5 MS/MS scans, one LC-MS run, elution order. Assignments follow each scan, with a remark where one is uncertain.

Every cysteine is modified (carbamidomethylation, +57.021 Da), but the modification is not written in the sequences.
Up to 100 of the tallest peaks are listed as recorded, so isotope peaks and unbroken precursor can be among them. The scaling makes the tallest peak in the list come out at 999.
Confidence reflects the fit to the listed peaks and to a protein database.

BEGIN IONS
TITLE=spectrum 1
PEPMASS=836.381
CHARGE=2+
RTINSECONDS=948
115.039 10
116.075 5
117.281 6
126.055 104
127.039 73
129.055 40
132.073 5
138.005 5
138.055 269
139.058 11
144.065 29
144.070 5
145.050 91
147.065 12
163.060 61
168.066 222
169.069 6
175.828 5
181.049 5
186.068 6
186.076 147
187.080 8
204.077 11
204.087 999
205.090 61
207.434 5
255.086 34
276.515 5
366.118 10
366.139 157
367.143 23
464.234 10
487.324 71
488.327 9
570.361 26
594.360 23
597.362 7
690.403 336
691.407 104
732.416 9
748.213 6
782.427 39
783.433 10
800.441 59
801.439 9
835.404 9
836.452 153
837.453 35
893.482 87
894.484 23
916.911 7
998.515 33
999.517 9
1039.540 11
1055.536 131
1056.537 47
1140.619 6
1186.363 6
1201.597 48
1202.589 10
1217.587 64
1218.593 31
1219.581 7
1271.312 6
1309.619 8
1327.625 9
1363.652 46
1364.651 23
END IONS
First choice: no reliable match

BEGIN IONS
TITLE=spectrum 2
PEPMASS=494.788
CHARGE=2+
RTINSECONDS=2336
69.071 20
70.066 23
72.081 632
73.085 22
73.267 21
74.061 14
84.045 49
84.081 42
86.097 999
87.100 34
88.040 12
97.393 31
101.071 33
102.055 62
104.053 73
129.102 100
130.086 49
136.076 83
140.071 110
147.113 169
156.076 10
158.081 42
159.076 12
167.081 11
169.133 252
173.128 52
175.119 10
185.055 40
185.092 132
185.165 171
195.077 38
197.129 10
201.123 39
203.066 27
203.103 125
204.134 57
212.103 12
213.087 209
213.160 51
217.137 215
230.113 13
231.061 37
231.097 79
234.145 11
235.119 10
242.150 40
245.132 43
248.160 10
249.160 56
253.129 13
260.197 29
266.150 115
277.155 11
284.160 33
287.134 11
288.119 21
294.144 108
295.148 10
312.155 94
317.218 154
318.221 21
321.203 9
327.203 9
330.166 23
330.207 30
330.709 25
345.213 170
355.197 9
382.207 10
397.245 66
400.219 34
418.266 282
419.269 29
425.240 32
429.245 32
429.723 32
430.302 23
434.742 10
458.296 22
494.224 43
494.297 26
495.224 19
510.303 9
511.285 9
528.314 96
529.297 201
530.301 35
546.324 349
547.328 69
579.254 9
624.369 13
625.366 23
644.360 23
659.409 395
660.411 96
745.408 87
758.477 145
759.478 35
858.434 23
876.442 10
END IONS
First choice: ETVIQTGLK
Probability correct: 0.99
Could also be: none close
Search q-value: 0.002; Order taken from the database: E1-T2
Assigned peaks: immonium L/I = 86.097, immonium V = 72.081, y6 = 659.409, y5 = 546.324, y4 = 418.266, b2-H2O = 213.087, y5-NH3 = 529.297, int VI-CO = 185.165, y1 = 147.113, y3 = 317.218, y7 = 758.477, a2 = 203.103, y1-H2O = 129.102, y6+i = 660.411, y5-H2O = 528.314, b3-H2O = 312.155, b2 = 231.097, y5+i = 547.328, a1 = 102.055, int VI = 213.160, immonium E-H2O = 84.045, y1-NH3 = 130.086, immonium K-NH3 = 84.081, int IQ = 242.150, y4-NH3²⁺ = 201.123, y5-NH3+i = 530.301, y7+i = 759.478, immonium L/I+i = 87.100, int IQTG = 400.219, immonium Q = 101.071, b4-H2O = 425.240, y6²⁺ = 330.207, y2 = 260.197, y4+i = 419.269, y6²⁺+i = 330.709, b3 = 330.166, immonium V+i = 73.085, y3+i = 318.221, immonium T = 74.061, int QT = 230.113, int TG = 159.076, int QT-H2O = 212.103, int QTG = 287.134, y6-H2O²⁺ = 321.203

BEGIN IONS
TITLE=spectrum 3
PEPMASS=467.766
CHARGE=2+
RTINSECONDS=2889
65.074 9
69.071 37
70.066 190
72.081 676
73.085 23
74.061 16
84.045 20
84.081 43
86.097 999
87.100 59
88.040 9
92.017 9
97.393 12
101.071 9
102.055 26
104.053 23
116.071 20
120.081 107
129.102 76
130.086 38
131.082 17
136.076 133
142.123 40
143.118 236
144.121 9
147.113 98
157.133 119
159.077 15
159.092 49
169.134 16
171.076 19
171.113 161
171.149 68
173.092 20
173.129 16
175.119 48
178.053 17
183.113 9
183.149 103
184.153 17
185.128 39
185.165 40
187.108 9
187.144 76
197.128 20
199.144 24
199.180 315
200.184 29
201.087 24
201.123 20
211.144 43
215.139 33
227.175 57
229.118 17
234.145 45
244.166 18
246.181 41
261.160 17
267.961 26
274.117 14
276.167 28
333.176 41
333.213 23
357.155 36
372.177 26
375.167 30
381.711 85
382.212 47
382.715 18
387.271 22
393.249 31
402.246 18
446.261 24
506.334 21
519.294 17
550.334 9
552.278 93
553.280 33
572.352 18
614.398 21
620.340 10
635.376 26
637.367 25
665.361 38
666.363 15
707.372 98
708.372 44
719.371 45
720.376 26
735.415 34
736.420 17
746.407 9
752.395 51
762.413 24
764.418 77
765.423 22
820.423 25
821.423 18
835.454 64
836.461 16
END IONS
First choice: VAEELFVK
Probability correct: 0.98
Could also be: none close
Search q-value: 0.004; Order taken from the database: none
Assigned peaks: immonium L/I = 86.097, immonium V = 72.081, a2 = 143.118, b2 = 171.113, immonium F = 120.081, y1 = 147.113, y6 = 764.418, y1-H2O = 129.102, y7 = 835.454, immonium L/I+i = 87.100, immonium K-NH3 = 84.081, y2 = 246.181, y1-NH3 = 130.086, y3 = 393.249, immonium E = 102.055, y5 = 635.376, int EEL = 372.177, int AE = 201.087, immonium V+i = 73.085, y6+i = 765.423, y4 = 506.334, int AE-CO = 173.092, immonium E-H2O = 84.045, int LF = 261.160, y7+i = 836.461, a2+i = 144.121, y6-H2O = 746.407
Probable second peptide in the scan: ALDSYVIR [z=2] - y1 = 175.119, b2 = 185.128, y3 = 387.271, y4 = 550.334, y5 = 637.367, y6 = 752.395

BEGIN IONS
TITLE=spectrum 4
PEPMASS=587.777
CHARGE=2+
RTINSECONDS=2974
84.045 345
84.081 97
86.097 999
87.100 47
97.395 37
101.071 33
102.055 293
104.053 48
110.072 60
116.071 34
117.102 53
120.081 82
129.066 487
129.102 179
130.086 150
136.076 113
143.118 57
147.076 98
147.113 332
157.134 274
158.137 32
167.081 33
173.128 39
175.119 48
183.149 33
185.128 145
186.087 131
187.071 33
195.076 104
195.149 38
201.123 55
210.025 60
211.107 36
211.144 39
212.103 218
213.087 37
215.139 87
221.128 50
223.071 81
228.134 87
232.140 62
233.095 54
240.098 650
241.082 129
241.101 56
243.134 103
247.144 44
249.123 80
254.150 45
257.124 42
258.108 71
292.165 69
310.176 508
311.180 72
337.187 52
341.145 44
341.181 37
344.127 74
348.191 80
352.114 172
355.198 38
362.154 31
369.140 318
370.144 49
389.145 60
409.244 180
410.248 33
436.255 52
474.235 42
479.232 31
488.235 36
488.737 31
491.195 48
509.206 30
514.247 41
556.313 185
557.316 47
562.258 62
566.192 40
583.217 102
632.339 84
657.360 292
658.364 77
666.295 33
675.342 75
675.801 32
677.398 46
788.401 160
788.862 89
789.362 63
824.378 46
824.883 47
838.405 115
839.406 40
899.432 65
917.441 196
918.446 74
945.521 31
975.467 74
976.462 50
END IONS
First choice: EQEMTFVYK
Probability correct: 0.99
Could also be: none close
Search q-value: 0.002; Taxon: Porites lobata; Order taken from the database: E1-Q2
Assigned peaks: b2-H2O = 240.098, y2 = 310.176, immonium E-H2O = 84.045, y1 = 147.113, b3-H2O = 369.140, a1 = 102.055, y5 = 657.360, y7 = 917.441, y4 = 556.313, y3 = 409.244, y1-H2O = 129.102, y6 = 788.401, y1-NH3 = 130.086, b2-NH3 = 241.082, immonium Y = 136.076, immonium K-NH3 = 84.081, immonium F = 120.081, int TFV = 348.191, y5+i = 658.364, y7+i = 918.446, y2+i = 311.180, b2 = 258.108, y2-H2O = 292.165, y7-H2O = 899.432, b2-H2O+i = 241.101, b3-H2O+i = 370.144, immonium M = 104.053, y4+i = 557.316, y8-H2O²⁺ = 514.247, immonium Q = 101.071, y3+i = 410.248, int MTFV = 479.232, int EMTF = 509.206

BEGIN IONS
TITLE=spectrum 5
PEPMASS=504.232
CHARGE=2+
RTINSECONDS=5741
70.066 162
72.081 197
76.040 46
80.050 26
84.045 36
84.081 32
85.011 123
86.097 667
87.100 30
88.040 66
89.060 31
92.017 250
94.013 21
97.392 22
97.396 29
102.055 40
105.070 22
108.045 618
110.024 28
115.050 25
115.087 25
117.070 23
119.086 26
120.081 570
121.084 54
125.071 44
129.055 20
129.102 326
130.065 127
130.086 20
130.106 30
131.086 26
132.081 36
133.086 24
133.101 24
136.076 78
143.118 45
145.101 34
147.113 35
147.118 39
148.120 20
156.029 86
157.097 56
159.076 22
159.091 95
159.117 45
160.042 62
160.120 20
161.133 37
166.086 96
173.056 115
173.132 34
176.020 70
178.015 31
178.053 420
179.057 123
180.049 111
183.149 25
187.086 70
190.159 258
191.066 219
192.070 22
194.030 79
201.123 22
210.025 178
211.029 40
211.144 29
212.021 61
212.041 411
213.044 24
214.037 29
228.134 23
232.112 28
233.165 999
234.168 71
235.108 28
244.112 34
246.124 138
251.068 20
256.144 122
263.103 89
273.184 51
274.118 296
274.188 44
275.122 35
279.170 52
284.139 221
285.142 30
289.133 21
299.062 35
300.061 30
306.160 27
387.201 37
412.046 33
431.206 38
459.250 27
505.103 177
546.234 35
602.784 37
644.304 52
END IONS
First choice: none found

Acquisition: Taxonomy: Porites lobata. Reciprocal transplant experiment with lobe coral colonies from a polluted nearshore site and a less polluted offshore site, testing whether the populations are locally adapted. Fragments of three colonies per population were back- or cross-transplanted for 30 days (4 origin-by-site treatments) and the coral host proteome was compared. The sample: material: coral fragment; extract: host S9 post-mitochondrial protein fraction, tryptic digest. Proteins were digested with trypsin. The peptide ions were fragmented by HCD; the mass spectrometer was Q Exactive.